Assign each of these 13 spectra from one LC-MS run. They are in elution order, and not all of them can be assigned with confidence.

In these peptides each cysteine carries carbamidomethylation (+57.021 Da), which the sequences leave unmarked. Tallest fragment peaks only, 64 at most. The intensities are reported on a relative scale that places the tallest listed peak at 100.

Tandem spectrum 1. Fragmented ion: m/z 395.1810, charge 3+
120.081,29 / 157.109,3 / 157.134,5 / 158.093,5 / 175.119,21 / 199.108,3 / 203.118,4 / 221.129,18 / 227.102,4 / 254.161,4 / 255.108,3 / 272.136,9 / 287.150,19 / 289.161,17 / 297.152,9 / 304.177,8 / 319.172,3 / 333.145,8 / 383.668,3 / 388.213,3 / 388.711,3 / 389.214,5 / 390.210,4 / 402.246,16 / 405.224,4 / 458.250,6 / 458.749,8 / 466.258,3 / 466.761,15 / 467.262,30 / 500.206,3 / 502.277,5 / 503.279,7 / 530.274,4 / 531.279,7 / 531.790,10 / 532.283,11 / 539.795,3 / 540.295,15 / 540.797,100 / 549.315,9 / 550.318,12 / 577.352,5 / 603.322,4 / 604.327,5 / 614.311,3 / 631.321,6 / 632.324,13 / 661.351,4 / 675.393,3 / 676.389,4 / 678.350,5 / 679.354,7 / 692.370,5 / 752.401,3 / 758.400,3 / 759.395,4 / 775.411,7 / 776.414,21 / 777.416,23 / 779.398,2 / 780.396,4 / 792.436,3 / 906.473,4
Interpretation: AIDLVDEAGSR plus a calcium ion in place of two protons (+37.947 Da), site not determined (40%)
Explained peaks:
* 157.109 = y1-H2O
* 157.134 = a2
* 158.093 = y1-NH3
* 175.119 = y1
* 319.172 = y3
* 390.210 = y4
* 500.206 = y9++

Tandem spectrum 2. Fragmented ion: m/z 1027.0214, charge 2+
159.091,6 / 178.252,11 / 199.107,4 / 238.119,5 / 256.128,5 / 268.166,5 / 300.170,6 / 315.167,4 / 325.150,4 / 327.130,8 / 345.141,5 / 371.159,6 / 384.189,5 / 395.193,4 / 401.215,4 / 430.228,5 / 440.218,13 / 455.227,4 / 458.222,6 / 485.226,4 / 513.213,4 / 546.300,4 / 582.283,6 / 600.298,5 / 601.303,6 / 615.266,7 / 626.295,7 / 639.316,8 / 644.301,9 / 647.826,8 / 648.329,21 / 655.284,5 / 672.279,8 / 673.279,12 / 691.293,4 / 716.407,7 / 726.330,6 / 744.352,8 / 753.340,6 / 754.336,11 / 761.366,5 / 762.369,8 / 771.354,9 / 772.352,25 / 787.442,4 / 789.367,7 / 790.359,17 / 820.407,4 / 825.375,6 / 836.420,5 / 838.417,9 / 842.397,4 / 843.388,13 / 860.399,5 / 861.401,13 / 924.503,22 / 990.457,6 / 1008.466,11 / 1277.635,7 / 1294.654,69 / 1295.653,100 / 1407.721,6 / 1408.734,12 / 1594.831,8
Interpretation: GDATLWIPGTDHAGIATQAR at M+2 (90%)
Mods: none; Calculated mass: 2050.0232 Da; Residues whose order the peaks leave open: G1-T4, P8-D11, G14-I15, A16-R20
Explained peaks:
* 159.091 = imm W
* 238.119 = internal PGT-H2O
* 256.128 = internal PGT
* 268.166 = internal IPG
* 327.130 = b4-H2O
* 345.141 = b4
* 371.159 = internal PGTD
* 401.215 = internal TLW
* 430.228 = a5
* 440.218 = b5-H2O
* 458.222 = b5
* 546.300 = y5
* 626.295 = b6-H2O
* 639.316 = y13-NH3++
* 644.301 = b6
* 647.826 = y13++
* 648.329 = y13++ isotope
* 716.407 = y7
* 787.442 = y8
* 836.420 = b8-H2O
* 924.503 = y9
* 1277.635 = y13-NH3
* 1294.654 = y13
* 1295.653 = y13 isotope
* 1407.721 = y14
* 1408.734 = y14 isotope

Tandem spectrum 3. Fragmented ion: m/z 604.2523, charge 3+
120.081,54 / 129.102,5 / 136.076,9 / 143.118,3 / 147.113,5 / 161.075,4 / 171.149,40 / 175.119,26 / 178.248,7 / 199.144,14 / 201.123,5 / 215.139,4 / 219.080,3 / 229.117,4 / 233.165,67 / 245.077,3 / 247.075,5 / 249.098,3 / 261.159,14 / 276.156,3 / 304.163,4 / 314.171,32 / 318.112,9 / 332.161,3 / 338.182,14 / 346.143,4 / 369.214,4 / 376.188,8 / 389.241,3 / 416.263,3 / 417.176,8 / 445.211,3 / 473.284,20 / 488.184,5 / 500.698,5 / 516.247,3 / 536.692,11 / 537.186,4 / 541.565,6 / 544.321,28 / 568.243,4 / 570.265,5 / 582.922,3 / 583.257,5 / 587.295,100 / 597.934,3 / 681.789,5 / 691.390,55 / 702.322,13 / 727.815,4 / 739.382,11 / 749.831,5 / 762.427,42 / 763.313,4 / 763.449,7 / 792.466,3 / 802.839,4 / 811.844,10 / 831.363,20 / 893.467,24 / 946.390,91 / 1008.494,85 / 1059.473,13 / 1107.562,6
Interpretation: GMPYAVNEGDGAFYGPK plus a calcium ion in place of two protons (+37.947 Da), site not determined (35%)
Explained peaks:
* 120.081 = imm F
* 129.102 = y1-H2O
* 136.076 = imm Y
* 147.113 = y1
* 161.075 = a2
* 541.565 = y15+++
* 681.789 = y13++
* 739.382 = y7
* 763.313 = y14++
* 802.839 = y15-H2O++
* 811.844 = y15++

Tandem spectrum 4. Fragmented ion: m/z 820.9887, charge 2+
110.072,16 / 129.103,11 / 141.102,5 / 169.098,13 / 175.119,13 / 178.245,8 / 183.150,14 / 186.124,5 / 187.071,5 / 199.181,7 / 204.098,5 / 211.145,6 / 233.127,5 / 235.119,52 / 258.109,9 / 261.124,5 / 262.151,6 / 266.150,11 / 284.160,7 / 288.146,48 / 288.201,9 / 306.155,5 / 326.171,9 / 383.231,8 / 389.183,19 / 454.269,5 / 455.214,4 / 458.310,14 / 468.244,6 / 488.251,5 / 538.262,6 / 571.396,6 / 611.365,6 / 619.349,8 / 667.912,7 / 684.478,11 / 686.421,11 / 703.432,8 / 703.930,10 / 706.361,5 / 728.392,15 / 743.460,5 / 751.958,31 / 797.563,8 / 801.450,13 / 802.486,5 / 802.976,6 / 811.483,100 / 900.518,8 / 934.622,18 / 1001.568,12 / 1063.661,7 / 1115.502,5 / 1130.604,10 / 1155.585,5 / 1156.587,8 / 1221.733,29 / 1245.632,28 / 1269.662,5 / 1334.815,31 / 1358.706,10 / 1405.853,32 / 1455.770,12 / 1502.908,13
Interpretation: HPAIGTEHILLGILR at M+1 (99%)
Mods: none; Calculated mass: 1638.9570 Da; Residues whose order the peaks leave open: G5-T6, G12-I13
Explained peaks:
* 110.072 = imm H
* 141.102 = internal PA-CO
* 169.098 = internal PA
* 175.119 = y1
* 235.119 = b2
* 288.146 = b3-H2O
* 288.201 = y2
* 306.155 = b3
* 458.310 = y4
* 571.396 = y5
* 611.365 = y11++
* 667.912 = y12++
* 684.478 = y6
* 703.432 = y13++
* 703.930 = y13++ isotope
* 751.958 = y14++
* 797.563 = y7
* 811.483 = p-H2O++
* 934.622 = y8
* 1063.661 = y9
* 1221.733 = y11
* 1334.815 = y12
* 1405.853 = y13
* 1502.908 = y14

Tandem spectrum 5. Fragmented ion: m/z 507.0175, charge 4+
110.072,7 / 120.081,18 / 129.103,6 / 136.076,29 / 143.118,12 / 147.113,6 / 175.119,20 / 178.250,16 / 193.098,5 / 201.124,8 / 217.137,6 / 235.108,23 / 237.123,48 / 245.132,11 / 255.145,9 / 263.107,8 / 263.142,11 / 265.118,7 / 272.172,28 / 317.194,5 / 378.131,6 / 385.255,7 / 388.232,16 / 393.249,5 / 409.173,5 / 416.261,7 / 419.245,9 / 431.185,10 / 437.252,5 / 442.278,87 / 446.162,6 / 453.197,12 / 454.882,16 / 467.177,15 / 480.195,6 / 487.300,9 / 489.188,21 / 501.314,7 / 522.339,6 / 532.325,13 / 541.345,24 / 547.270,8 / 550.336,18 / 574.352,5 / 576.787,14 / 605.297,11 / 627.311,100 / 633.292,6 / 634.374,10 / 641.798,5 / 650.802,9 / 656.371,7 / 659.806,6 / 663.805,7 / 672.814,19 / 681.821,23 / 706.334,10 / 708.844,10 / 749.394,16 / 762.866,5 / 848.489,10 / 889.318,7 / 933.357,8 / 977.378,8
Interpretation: HVVTLIPGDGTGPELIAAAR with a calcium ion in place of two protons (+37.947 Da) (unlocalised) (90%)
Explained peaks:
* 110.072 = imm H
* 175.119 = y1
* 317.194 = y3
* 388.232 = y4
* 419.245 = b4-H2O
* 437.252 = b4
* 501.314 = y5
* 522.339 = a5
* 532.325 = b5-H2O
* 547.270 = y11++
* 550.336 = b5
* 633.292 = y13++
* 672.814 = y14-H2O++
* 681.821 = y14++
* 706.334 = b14++

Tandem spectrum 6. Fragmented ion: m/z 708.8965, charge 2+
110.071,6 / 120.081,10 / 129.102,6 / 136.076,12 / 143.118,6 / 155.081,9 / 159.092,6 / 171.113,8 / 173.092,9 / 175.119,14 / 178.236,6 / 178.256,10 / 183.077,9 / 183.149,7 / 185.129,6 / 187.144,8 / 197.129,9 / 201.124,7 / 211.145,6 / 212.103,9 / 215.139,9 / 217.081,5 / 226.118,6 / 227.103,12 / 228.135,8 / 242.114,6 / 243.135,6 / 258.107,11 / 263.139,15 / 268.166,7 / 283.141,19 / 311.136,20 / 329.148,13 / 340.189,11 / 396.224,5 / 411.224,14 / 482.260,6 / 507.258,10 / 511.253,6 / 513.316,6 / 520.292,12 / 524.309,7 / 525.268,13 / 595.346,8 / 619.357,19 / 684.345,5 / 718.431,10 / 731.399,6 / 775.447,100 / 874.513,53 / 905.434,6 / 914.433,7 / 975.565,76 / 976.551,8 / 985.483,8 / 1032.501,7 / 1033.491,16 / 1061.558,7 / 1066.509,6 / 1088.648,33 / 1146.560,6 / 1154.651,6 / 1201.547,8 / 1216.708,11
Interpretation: EAGALTVGVVTRPF (99%)
Mods: none; Calculated mass: 1415.7773 Da; Residues whose order the peaks leave open: E1-A2, T11-R12, P13-F14
Explained peaks:
* 120.081 = imm F
* 173.092 = a2
* 183.077 = b2-H2O
* 185.129 = internal AL
* 187.144 = internal LT-CO
* 197.129 = internal LT-H2O
* 201.124 = internal TV
* 215.139 = internal LT
* 258.107 = b3
* 263.139 = y2
* 311.136 = b4-H2O
* 329.148 = b4
* 520.292 = y4
* 525.268 = b6-H2O
* 619.357 = y5
* 718.431 = y6
* 775.447 = y7
* 874.513 = y8
* 975.565 = y9
* 1088.648 = y10
* 1154.651 = b12
* 1216.708 = y12

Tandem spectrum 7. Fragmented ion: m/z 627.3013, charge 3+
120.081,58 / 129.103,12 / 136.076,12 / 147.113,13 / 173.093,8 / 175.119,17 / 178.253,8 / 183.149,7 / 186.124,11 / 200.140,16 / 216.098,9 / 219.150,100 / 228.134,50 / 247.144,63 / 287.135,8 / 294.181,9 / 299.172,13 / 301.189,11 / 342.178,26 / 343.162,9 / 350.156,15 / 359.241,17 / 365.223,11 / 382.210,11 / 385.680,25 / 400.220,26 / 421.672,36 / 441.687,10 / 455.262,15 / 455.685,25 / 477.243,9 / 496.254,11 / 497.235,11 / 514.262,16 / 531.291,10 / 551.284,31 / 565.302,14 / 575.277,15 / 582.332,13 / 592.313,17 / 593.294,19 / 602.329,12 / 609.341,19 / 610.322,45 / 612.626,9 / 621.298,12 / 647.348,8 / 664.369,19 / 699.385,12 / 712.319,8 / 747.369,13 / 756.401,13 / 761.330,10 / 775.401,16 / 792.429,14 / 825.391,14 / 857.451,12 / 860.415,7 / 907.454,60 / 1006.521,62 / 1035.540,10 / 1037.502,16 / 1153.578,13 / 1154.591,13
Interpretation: VGSGPFPTEITGPAGDALR with a calcium ion in place of two protons (+37.947 Da) (unlocalised) (40%)
Explained peaks:
* 120.081 = imm F
* 129.103 = a2
* 175.119 = y1
* 359.241 = y3
* 514.262 = y5-NH3
* 531.291 = y5
* 575.277 = y17+++
* 602.329 = y6
* 621.298 = p-H2O+++
* 699.385 = y7
* 756.401 = y8
* 857.451 = y9

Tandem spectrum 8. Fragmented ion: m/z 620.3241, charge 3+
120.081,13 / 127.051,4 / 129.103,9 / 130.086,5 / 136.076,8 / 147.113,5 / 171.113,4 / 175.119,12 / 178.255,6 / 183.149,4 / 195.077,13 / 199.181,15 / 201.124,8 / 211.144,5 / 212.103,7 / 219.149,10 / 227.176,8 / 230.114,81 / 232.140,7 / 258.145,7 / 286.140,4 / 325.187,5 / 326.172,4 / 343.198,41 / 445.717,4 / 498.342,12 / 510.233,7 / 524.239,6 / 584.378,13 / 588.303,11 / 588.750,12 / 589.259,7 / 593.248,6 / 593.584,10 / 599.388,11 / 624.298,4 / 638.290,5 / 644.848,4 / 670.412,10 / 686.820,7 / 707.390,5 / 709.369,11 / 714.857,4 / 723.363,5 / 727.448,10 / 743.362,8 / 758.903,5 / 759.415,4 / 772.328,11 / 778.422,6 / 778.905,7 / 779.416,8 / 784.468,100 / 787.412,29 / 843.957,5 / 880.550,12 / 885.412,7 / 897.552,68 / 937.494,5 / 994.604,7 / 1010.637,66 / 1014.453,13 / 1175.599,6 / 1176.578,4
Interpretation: GDLGVEIPVEEVPLVQK + a potassium ion in place of a proton (+37.956 Da) (site open) (40%)
Explained peaks:
* 129.103 = y1-H2O
* 130.086 = y1-NH3
* 147.113 = y1
* 258.145 = a3
* 286.140 = b3
* 584.378 = y5
* 588.303 = y10++
* 644.848 = y11++
* 709.369 = y12++
* 758.903 = y13++
* 778.422 = y14-H2O++
* 778.905 = y14-NH3++
* 787.412 = y14++
* 843.957 = y15++
* 1175.599 = y10

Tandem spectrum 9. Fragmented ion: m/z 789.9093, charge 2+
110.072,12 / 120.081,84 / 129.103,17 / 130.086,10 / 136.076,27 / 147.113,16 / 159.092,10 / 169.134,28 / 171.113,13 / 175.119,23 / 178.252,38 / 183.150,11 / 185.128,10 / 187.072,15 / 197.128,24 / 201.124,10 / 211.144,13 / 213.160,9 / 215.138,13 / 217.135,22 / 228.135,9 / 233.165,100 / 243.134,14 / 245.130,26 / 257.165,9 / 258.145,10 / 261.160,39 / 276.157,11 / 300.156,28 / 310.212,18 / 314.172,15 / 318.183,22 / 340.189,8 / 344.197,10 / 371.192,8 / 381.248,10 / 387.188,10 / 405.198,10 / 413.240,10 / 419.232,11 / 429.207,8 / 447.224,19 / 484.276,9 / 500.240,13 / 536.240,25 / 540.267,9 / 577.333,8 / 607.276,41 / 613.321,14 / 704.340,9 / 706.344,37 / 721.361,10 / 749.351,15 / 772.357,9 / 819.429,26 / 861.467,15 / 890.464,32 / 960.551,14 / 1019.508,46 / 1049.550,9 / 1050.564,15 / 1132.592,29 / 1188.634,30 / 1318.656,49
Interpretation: FLGEIEAIVAMEEK (99%)
Mods: none; Calculated mass: 1577.8011 Da; Residues whose order the peaks leave open: F1-L2
Explained peaks:
* 120.081 = imm F
* 129.103 = y1-H2O
* 130.086 = y1-NH3
* 147.113 = y1
* 171.113 = internal LG
* 185.128 = internal AI
* 187.072 = internal GE
* 213.160 = internal IV
* 215.138 = internal EI-CO
* 233.165 = a2
* 243.134 = internal EI
* 258.145 = y2-H2O
* 261.160 = b2
* 276.157 = y2
* 300.156 = internal LGE
* 314.172 = internal IEA
* 318.183 = b3
* 387.188 = y3-H2O
* 405.198 = y3
* 413.240 = internal LGEI
* 419.232 = a4
* 447.224 = b4
* 536.240 = y4
* 607.276 = y5
* 706.344 = y6
* 819.429 = y7
* 890.464 = y8
* 1019.508 = y9
* 1132.592 = y10
* 1318.656 = y12

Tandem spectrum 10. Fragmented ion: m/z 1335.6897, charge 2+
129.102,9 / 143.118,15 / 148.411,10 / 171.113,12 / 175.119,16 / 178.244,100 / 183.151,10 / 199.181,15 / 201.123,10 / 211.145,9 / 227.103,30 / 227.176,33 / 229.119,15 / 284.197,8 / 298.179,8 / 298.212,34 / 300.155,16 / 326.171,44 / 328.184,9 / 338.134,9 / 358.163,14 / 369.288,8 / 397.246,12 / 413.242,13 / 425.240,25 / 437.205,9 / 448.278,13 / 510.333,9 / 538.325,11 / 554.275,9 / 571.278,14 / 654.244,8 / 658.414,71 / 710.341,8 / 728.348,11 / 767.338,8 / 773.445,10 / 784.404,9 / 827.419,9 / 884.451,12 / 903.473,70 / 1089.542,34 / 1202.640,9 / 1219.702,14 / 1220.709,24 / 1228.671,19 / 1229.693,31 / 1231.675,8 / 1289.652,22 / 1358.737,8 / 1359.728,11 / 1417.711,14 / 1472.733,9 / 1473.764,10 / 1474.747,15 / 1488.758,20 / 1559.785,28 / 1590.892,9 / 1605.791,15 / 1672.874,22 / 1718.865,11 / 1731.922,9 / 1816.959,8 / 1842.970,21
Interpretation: EVEIGEAVGIIAAQSIGEPGTQLTMR at M+1 (98%)
Mods: none; Calculated mass: 2668.3742 Da; Residues whose order the peaks leave open: E1-V2, I4-A7, G17-E18, P19-M25
Explained peaks:
* 175.119 = y1
* 201.123 = a2
* 229.119 = b2
* 284.197 = internal GII
* 298.212 = internal IIA
* 300.155 = internal EIG
* 358.163 = b3
* 710.341 = b7-H2O
* 728.348 = b7
* 827.419 = b8
* 884.451 = b9
* 903.473 = y8
* 1089.542 = y10
* 1202.640 = y11
* 1289.652 = y12
* 1417.711 = y13
* 1488.758 = y14
* 1559.785 = y15
* 1672.874 = y16
* 1842.970 = y18

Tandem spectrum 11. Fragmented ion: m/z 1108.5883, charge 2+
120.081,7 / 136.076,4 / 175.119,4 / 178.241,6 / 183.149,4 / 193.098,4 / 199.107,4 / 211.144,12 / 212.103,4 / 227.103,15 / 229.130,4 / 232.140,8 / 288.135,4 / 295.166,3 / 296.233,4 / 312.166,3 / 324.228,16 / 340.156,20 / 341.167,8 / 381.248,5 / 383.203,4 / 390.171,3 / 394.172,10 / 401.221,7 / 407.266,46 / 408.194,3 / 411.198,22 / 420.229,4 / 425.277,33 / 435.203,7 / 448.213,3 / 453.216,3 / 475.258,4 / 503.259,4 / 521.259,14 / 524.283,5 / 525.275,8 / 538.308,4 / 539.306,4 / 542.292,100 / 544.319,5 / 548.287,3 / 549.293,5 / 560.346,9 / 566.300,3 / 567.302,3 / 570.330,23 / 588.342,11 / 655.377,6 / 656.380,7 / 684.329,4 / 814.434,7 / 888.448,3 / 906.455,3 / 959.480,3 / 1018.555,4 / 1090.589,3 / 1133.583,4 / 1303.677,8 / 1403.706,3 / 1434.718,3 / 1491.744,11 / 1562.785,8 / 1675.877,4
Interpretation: LSPTAALAGMGLDSSVALITDGR (90%)
Mods: none; Calculated mass: 2215.1518 Da; Residues whose order the peaks leave open: L1-A6, G11-L12, S14-I19, T20-D21
Explained peaks:
* 175.119 = y1
* 232.140 = y2
* 448.213 = y4
* 567.302 = y11++
* 656.380 = y6-H2O
* 1018.555 = y10
* 1133.583 = y11
* 1303.677 = y13
* 1434.718 = y14
* 1491.744 = y15
* 1562.785 = y16
* 1675.877 = y17

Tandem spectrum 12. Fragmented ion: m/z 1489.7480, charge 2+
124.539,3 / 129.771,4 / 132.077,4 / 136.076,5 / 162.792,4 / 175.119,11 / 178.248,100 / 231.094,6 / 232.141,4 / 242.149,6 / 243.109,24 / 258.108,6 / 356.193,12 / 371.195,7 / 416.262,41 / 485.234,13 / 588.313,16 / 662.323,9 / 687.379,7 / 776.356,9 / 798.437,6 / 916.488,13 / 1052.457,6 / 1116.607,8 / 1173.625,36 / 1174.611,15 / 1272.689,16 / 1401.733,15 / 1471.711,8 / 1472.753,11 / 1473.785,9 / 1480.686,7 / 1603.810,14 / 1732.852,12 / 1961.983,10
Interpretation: NQIEQYQLEVEMAEVGTVTQVGDGIAR at M+1 (90%)
Mods: none; Calculated mass: 2976.4499 Da; Residues whose order the peaks leave open: N1-Q2, Q5-Y6, Q7-V10, M12-A13, T17-V18, T19-Q20, G22-D23, G24-A26
Explained peaks:
* 136.076 = imm Y
* 175.119 = y1
* 242.149 = internal QI
* 243.109 = b2
* 258.108 = internal EQ
* 356.193 = b3
* 371.195 = internal QIE
* 416.262 = y4
* 485.234 = b4
* 588.313 = y6
* 687.379 = y7
* 776.356 = b6
* 916.488 = y9
* 1116.607 = y11
* 1173.625 = y12
* 1272.689 = y13
* 1401.733 = y14
* 1603.810 = y16
* 1732.852 = y17

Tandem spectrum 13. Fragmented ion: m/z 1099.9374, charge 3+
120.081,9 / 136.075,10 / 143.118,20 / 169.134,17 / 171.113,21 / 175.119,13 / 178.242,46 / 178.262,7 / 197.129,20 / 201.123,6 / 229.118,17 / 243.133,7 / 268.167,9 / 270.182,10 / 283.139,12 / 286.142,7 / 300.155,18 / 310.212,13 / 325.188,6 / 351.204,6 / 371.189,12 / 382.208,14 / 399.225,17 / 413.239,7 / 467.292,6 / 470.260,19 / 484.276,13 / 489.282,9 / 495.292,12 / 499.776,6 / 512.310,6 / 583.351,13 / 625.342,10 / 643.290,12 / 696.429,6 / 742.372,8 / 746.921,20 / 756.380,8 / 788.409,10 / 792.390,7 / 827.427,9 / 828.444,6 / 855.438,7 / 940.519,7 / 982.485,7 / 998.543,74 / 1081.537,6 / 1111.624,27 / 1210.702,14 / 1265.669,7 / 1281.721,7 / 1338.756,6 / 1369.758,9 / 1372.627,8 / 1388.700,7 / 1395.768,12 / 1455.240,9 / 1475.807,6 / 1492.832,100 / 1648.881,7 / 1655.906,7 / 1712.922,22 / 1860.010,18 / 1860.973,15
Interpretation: AVVEALLDEGVELVFGYPGGAVLPLYHELAR at M+1 (90%)
Mods: none; Calculated mass: 3295.7493 Da; Residues whose order the peaks leave open: A1-V2, D8-V14, P24-L25, H27-A30
Explained peaks:
* 120.081 = imm F
* 136.075 = imm Y
* 143.118 = a2
* 171.113 = b2
* 175.119 = y1
* 201.123 = internal VE-CO
* 229.118 = internal VE
* 243.133 = internal EL
* 270.182 = b3
* 283.139 = internal PGGA
* 286.142 = internal EGV
* 300.155 = internal VEA
* 310.212 = internal VLP
* 382.208 = internal PGGAV
* 399.225 = b4
* 413.239 = internal VEAL
* 470.260 = b5
* 495.292 = internal PGGAVL
* 499.776 = y8++
* 583.351 = b6
* 625.342 = y5
* 696.429 = b7
* 746.921 = y14++
* 788.409 = y6
* 828.444 = y15++
* 998.543 = y8
* 1111.624 = y9
* 1210.702 = y10
* 1281.721 = y11
* 1338.756 = y12
* 1395.768 = y13
* 1475.807 = y14-NH3
* 1492.832 = y14
* 1648.881 = p++
* 1655.906 = y15
* 1712.922 = y16
* 1860.010 = y17

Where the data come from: The sample is from Moorella thermoacetica ATCC 39073. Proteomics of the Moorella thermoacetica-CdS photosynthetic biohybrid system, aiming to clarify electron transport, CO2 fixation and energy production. Sample details: strain: ATCC 39073. Proteolytic enzyme: trypsin. MS2 spectra: HCD, acquired on Orbitrap Fusion Lumos.